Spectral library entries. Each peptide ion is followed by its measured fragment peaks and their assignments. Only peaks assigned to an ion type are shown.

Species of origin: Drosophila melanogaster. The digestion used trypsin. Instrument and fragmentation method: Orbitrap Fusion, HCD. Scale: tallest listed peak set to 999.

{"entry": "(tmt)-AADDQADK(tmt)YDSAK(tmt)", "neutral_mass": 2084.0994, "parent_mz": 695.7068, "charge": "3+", "ms2": [[230.170, 999, "cleaved tag"], [273.212, 115, "a1"], [301.207, 216, "b1"], [344.251, 40, "a2"], [372.244, 102, "b2"], [376.275, 224, "y1"], [447.312, 111, "y2"], [487.271, 392, "b3"], [534.344, 516, "y3"], [585.350, 409, "y6 2+"], [602.298, 488, "b4"], [636.355, 72, "int. DK(tmt)Y"], [637.343, 56, "b8 2+"], [649.371, 167, "y4"], [678.380, 49, "y8 2+"], [689.702, 46, "precursor-H2O 3+"], [718.875, 43, "b9 2+"], [730.355, 106, "b5"], [742.410, 200, "y9 2+"], [776.387, 376, "b10 2+"], [799.924, 219, "y10 2+"], [801.393, 89, "b6"], [812.436, 167, "y5"], [855.425, 42, "b12 2+"], [857.435, 81, "y11 2+"], [892.955, 90, "y12 2+"], [916.420, 484, "b7"]]}
Estimated confidence: very high, 99%

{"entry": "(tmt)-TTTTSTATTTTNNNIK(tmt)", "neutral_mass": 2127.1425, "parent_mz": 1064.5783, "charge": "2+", "ms2": [[230.170, 999, "cleaved tag"], [303.222, 119, "a1"], [331.217, 268, "b1"], [376.275, 607, "y1"], [404.271, 65, "a2"], [414.253, 40, "b2-H2O"], [432.265, 190, "b2"], [489.359, 196, "y2"], [505.318, 67, "a3"], [533.313, 169, "b3"], [603.401, 82, "y3"], [634.359, 141, "b4"], [703.380, 41, "b5-H2O"], [717.444, 156, "y4"], [721.392, 125, "b5"], [794.442, 73, "a6"], [804.428, 47, "b6-H2O"], [822.441, 186, "b6"], [831.488, 90, "y5"], [875.464, 82, "b7-H2O"], [893.475, 186, "b7"], [932.536, 95, "y6"], [976.511, 61, "b8-H2O"], [994.525, 91, "b8"], [1033.583, 59, "y7"], [1034.582, 65, "y7 isotope"], [1095.572, 66, "b9"], [1134.632, 47, "y8"], [1235.678, 51, "y9"], [1279.658, 58, "b11-H2O"], [1494.793, 64, "y12"], [1735.860, 43, "b15-NH3"]]}
Estimated confidence: very high, 99%

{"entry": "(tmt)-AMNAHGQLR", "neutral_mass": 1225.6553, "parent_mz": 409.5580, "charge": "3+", "ms2": [[110.071, 999, "H immonium"], [158.092, 192, "y1-NH3"], [175.119, 243, "y1"], [230.170, 290, "cleaved tag"], [301.207, 136, "b1"], [305.674, 109, "y5 2+"], [432.248, 247, "b2"], [473.282, 460, "y4"], [518.294, 92, "a3"], [546.289, 549, "b3"], [589.332, 96, "a4"], [610.345, 112, "y5"], [617.327, 136, "b4"]]}
Estimated confidence: very high, 99%

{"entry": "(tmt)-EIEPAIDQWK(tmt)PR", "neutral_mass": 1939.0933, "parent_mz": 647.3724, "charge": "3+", "ms2": [[159.091, 44, "W immonium"], [175.119, 46, "y1"], [230.170, 372, "cleaved tag"], [255.145, 61, "y2-NH3"], [272.171, 122, "y2"], [331.218, 103, "a1"], [359.212, 169, "b1"], [463.774, 63, "y5-NH3 2+"], [573.344, 41, "a3"], [601.341, 999, "b3"], [670.387, 145, "y9 2+"], [734.905, 71, "y10 2+"], [769.430, 141, "b5"], [882.515, 48, "b6"], [943.568, 65, "y5"], [997.540, 137, "b7"], [1058.593, 48, "y6"], [1242.714, 39, "y8"], [1339.762, 135, "y9"]]}
Estimated confidence: very high, 99%

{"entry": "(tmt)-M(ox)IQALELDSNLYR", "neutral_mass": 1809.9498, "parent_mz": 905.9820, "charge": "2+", "ms2": [[136.075, 77, "Y immonium"], [158.092, 63, "y1-NH3"], [175.119, 268, "y1"], [230.170, 329, "cleaved tag"], [315.166, 36, "int. SNL"], [321.155, 93, "y2-NH3"], [338.182, 44, "y2"], [377.205, 94, "b1"], [426.291, 131, "b2-CH4SO"], [451.266, 29, "y3"], [490.288, 29, "b2"], [548.282, 37, "y4-NH3"], [554.350, 198, "b3-CH4SO"], [565.308, 39, "y4"], [618.348, 39, "b3"], [625.387, 197, "b4-CH4SO"], [652.340, 669, "y5"], [689.385, 57, "b4"], [738.470, 147, "b5-CH4SO"], [767.366, 51, "y6"], [802.469, 26, "b5"], [867.513, 223, "b6-CH4SO"], [873.982, 999, "precursor-CH4SO 2+"], [880.450, 125, "y7"], [931.511, 53, "b6"], [980.597, 61, "b7-CH4SO"], [1009.493, 108, "y8"], [1095.623, 181, "b8-CH4SO"], [1122.577, 118, "y9"], [1182.654, 34, "b9-CH4SO"], [1193.614, 179, "y10"], [1296.698, 73, "b10-CH4SO"], [1303.660, 32, "y11-H2O"], [1304.646, 69, "y11-NH3"], [1321.673, 160, "y11"], [1434.757, 172, "y12"]]}
Estimated confidence: very high, 99%

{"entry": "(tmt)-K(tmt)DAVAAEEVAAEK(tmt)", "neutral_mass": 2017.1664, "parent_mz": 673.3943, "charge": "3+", "ms2": [[230.169, 891, "cleaved tag"], [351.731, 545, "b2 2+"], [376.276, 436, "y1"], [387.249, 439, "b3 2+"], [436.783, 426, "b4 2+"], [472.302, 539, "b5 2+"], [505.318, 209, "y2"], [507.820, 477, "b6 2+"], [558.345, 244, "y3-H2O"], [572.341, 506, "b7 2+"], [576.355, 442, "y3"], [636.862, 999, "b8 2+"], [647.393, 381, "y4"], [686.395, 178, "b9 2+"], [746.461, 122, "y5"], [773.489, 108, "b3"], [1004.541, 154, "y7"]]}
Estimated confidence: very high, 99%